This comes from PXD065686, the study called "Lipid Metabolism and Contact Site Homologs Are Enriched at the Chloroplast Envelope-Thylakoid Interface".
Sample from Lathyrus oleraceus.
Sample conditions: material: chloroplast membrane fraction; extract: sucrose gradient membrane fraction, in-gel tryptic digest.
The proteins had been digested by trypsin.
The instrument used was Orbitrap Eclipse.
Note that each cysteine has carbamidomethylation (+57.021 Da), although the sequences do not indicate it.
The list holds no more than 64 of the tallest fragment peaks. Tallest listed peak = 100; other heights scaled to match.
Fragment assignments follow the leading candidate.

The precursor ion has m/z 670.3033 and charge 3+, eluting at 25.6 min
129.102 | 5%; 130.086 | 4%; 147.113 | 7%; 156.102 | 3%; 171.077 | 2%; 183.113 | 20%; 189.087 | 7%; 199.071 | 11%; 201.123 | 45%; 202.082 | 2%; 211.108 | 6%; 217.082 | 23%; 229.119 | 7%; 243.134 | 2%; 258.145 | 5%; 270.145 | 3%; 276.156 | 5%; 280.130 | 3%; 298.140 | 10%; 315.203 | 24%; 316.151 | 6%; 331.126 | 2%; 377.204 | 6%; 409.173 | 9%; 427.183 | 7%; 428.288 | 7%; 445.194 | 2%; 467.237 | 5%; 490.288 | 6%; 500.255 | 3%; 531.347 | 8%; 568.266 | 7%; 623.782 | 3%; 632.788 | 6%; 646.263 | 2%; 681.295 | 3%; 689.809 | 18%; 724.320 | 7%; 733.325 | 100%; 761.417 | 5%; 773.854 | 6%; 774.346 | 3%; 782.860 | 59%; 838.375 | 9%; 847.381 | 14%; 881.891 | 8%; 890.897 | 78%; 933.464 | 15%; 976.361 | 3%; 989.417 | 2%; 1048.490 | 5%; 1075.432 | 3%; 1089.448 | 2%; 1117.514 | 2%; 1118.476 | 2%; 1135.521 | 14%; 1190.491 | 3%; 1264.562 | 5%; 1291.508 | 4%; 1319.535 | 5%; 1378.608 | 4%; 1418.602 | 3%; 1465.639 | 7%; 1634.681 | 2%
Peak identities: [(147.11, "y1 +K"), (276.16, "y2 +E"), (377.20, "y3 +T"), (490.29, "y4 +L"), (761.42, "y6 +RD"), (933.46, "y8 +GD"), (467.24, "y8^2"), (1048.49, "y9 +D"), (1135.52, "y10 +S"), (568.27, "y10^2"), (1264.56, "y11 +E"), (632.79, "y11^2"), (1378.61, "y12 +N"), (689.81, "y12^2"), (1465.64, "y13 +S"), (733.33, "y13^2"), (782.86, "y14^2 +V"), (847.38, "y15^2 +E"), (890.90, "y16^2 +S"), (229.12, "b2 +EV"), (316.15, "b3 +S"), (445.19, "b4 +E"), (129.10, "y1-H2O"), (130.09, "y1-NH3"), (258.15, "y2-H2O"), (1117.51, "y10-H2O"), (623.78, "y11-H2O^2"), (681.30, "y12-NH3^2"), (724.32, "y13-H2O^2"), (773.85, "y14-H2O^2"), (774.35, "y14-NH3^2"), (838.38, "y15-H2O^2"), (881.89, "y16-H2O^2"), (211.11, "b2-H2O"), (298.14, "b3-H2O"), (427.18, "b4-H2O"), (201.12, "a2"), (189.09, "internal SE-CO"), (199.07, "internal SE-H2O"), (202.08, "internal SN"), (217.08, "internal SE"), (331.13, "internal SNE")]
Peptide call: EVSEVSNESDGDRDLTEK
Estimated probability: 0.99
Mass error: +0.6 ppm
Bonds covered: 14 of 17
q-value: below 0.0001
Species: Pisum sativum